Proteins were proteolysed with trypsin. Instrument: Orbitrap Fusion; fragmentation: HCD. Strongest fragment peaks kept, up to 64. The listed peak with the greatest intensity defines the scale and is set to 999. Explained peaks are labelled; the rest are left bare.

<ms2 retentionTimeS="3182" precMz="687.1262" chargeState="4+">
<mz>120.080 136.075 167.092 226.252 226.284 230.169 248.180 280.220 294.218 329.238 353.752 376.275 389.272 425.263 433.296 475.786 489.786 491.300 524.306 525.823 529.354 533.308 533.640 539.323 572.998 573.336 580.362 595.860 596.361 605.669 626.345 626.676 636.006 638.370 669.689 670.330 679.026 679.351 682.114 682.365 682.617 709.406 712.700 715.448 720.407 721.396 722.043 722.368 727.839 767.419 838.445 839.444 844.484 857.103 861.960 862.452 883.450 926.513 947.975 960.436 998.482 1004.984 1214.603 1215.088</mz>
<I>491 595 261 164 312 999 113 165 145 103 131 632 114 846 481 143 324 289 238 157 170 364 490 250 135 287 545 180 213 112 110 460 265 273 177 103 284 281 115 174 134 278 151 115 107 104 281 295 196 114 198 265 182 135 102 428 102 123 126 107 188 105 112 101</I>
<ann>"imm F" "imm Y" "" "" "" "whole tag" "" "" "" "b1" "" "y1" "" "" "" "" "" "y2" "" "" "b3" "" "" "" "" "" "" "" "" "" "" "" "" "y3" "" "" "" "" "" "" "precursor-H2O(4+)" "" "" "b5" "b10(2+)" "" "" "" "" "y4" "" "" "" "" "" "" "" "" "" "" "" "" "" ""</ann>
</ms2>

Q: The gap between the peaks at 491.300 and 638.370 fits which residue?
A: Observed 147.070, residue mass 147.068, matched to phenylalanine (F).

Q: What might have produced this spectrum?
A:
* [+229.1629]-VVTVSEYYLRPVSQQEFDK[+229.1629], probability 0.99